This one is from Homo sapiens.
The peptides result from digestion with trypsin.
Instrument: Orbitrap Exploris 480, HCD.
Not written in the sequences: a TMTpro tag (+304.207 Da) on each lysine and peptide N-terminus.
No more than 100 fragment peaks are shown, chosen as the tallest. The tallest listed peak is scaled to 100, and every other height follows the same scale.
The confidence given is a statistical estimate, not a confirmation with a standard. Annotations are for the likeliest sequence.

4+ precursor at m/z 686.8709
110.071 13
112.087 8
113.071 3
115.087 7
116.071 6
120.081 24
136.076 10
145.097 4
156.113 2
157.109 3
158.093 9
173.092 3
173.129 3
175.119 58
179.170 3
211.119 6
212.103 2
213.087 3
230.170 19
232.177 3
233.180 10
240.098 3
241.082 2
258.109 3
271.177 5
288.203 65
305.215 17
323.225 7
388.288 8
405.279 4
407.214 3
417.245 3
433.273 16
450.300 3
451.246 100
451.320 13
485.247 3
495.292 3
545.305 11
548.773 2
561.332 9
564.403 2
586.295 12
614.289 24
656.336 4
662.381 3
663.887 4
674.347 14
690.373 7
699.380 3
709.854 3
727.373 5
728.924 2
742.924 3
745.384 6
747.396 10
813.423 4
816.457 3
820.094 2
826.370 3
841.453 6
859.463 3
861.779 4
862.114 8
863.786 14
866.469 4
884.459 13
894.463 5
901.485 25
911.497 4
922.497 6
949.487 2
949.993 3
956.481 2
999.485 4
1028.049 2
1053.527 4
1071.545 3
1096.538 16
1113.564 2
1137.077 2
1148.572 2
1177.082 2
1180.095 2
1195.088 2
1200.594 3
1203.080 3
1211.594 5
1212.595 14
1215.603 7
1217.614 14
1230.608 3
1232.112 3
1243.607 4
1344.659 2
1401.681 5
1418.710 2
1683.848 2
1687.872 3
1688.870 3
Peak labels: y7++ = 451.246; y2 = 288.203; y1 = 175.119; y7 = 901.485; F immonium = 120.081; intact tag = 305.215; y9-NH3 = 1096.538; b1 = 433.273; y5 = 674.347; y7-NH3 = 884.459; y4 = 545.305; b4 = 747.396; b2 = 561.332; y1-NH3 = 158.093; R-NH3 immonium = 112.087; b3 = 690.373; b11++ = 922.497; y2-NH3 = 271.177; b5 = 894.463; y12-NH3 = 1401.681; y8-NH3 = 999.485; b6++ = 663.887; a1 = 405.279; y10-NH3 = 1243.607; y5-H2O = 656.336; y6-NH3 = 813.423; a5 = 866.469; internal QE-H2O = 240.098; y1-H2O = 157.109; internal AREQ = 485.247; internal PD = 213.087; b8++ = 742.924; y3 = 417.245; y6-NH3++ = 407.214; b9++ = 816.457; y12++ = 709.854; internal QE = 258.109; a3 = 662.381; y9 = 1113.564; y11-NH3 = 1344.659; y15++ = 1028.049; y9-NH3++ = 548.773; y12 = 1418.710
Possible sequences:
1. QQEGFKGTFPDAREQEIR (prob. 0.99)
PTMs: only the fixed ones | Calculated mass: 2743.4539 Da | Bonds covered: 14 of 17 | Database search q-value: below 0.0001 | Protein match: Non-POU domain-containing octamer-binding protein (NONO, Q15233) | Residues: 366-383 | Organism: Homo sapiens | Stretches of unproven order: G7-T8, P10-D11, A12-R13